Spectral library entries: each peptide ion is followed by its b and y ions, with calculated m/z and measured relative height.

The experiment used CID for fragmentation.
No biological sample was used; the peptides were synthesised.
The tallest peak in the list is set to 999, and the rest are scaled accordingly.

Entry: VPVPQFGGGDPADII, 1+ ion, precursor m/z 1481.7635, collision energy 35
-----
521.3082 : 10 "b5";
528.3028 : 32 "y5";
643.3297 : 8 "y6";
668.3766 : 51 "b6";
700.3512 : 2 "y7";
725.3981 : 22 "b7";
757.3727 : 1 "y8";
782.4196 : 21 "b8";
814.3941 : 22 "y9";
839.4410 : 22 "b9";
954.4680 : 999 "b10";
961.4625 : 69 "y10";
1051.5208 : 3 "b11";
1089.5211 : 7 "y11";
1122.5579 : 72 "b12";
1186.5739 : 905 "y12";
1237.5848 : 436 "b13";
1285.6423 : 48 "y13";
1350.6688 : 316 "b14";
1382.6951 : 39 "y14"
-----

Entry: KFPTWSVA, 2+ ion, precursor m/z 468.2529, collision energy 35
-----
189.1234 : 17 "y2";
276.1554 : 138 "y3";
276.1707 : 138 "b2";
373.2234 : 28 "b3";
374.1949 : 38 "b6++";
423.7291 : 999 "b7++";
462.2347 : 8 "y4";
474.2711 : 9 "b4";
563.2824 : 25 "y5";
660.3351 : 300 "y6";
660.3504 : 300 "b5";
747.3824 : 100 "b6";
807.4036 : 3 "y7";
846.4509 : 153 "b7"
-----

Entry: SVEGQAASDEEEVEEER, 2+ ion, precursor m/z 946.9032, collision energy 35
-----
304.1616 : 35 "y2";
316.1503 : 31 "b3";
373.1718 : 61 "b4";
433.2041 : 195 "y3";
501.2303 : 70 "b5";
524.7251 : 15 "y8++";
562.2467 : 490 "y4";
572.2675 : 155 "b6";
582.2386 : 46 "y9++";
643.3046 : 208 "b7";
661.2731 : 329 "y11++";
661.3151 : 329 "y5";
696.7917 : 14 "y12++";
730.3366 : 48 "b8";
789.3317 : 331 "y14++";
790.3577 : 279 "y6";
845.3635 : 204 "b9";
853.8530 : 454 "y15++";
903.3872 : 98 "y16++";
919.4003 : 282 "y7";
974.4061 : 24 "b10";
1048.4429 : 199 "y8";
1103.4487 : 114 "b11";
1163.4698 : 416 "y9";
1232.4913 : 178 "b12";
1250.5020 : 999 "y10";
1321.5391 : 832 "y11";
1331.5597 : 199 "b13";
1392.5762 : 392 "y12";
1460.6023 : 110 "b14";
1577.6561 : 87 "y14";
1589.6449 : 50 "b15";
1706.6987 : 13 "y15";
1718.6875 : 47 "b16"
-----

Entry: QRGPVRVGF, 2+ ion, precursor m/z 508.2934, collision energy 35
-----
166.0863 : 211 "y1";
223.1077 : 151 "y2";
285.1670 : 263 "b2";
289.1765 : 5 "y5++";
322.1761 : 97 "y3";
337.7029 : 73 "y6++";
342.1884 : 44 "b3";
347.7090 : 379 "b6++";
366.2136 : 76 "y7++";
397.2432 : 80 "b7++";
425.7539 : 584 "b8++";
439.2412 : 11 "b4";
444.2641 : 132 "y8++";
478.2773 : 398 "y4";
538.3096 : 138 "b5";
577.3456 : 49 "y5";
674.3984 : 205 "y6";
694.4107 : 5 "b6";
731.4199 : 999 "y7";
793.4791 : 5 "b7";
850.5006 : 119 "b8";
887.5210 : 25 "y8"
-----

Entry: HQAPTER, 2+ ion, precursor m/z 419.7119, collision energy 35
-----
175.1190 : 128 "y1";
251.6346 : 168 "y4++";
266.1248 : 417 "b2";
268.1348 : 29 "b5++";
287.1532 : 60 "y5++";
304.1616 : 607 "y2";
337.1619 : 58 "b3";
351.1825 : 29 "y6++";
502.2620 : 305 "y4";
573.2991 : 999 "y5";
664.3049 : 73 "b6";
701.3577 : 346 "y6"
-----

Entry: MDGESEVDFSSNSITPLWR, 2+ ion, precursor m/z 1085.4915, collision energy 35
-----
361.1983 : 51 "y2";
433.1388 : 20 "b4";
474.2823 : 16 "y3";
520.1708 : 11 "b5";
537.2905 : 6 "y9++";
571.3351 : 999 "y4";
649.2134 : 47 "b6";
654.3408 : 19 "y11++";
672.3828 : 910 "y5";
748.2818 : 118 "b7";
761.3884 : 3 "y13++";
785.4669 : 108 "y6";
825.9097 : 10 "y14++";
863.3087 : 164 "b8";
869.4258 : 18 "y15++";
872.4988 : 207 "y7";
933.9471 : 29 "y16++";
986.5418 : 156 "y8";
1010.3771 : 187 "b9";
1019.9713 : 13 "y18++";
1073.5739 : 211 "y9";
1097.4092 : 41 "b10";
1160.6058 : 438 "y10";
1184.4412 : 36 "b11";
1298.4841 : 99 "b12";
1307.6743 : 280 "y11";
1385.5161 : 50 "b13";
1422.7012 : 541 "y12";
1498.6002 : 294 "b14";
1521.7697 : 232 "y13";
1599.6479 : 425 "b15";
1650.8123 : 57 "y14";
1737.8442 : 56 "y15";
1809.7848 : 62 "b17";
1923.9083 : 2 "y17";
1995.8640 : 74 "b18"
-----

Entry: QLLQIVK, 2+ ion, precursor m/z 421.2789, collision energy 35
-----
147.1128 : 385 "y1";
242.1499 : 285 "b2";
244.1656 : 2 "y4++";
246.1812 : 427 "y2";
300.7076 : 232 "y5++";
355.2340 : 86 "b3";
357.2496 : 1 "y6++";
359.2653 : 999 "y3";
483.2926 : 8 "b4";
487.3239 : 597 "y4";
596.3766 : 11 "b5";
600.4079 : 452 "y5";
695.4450 : 54 "b6";
713.4920 : 22 "y6"
-----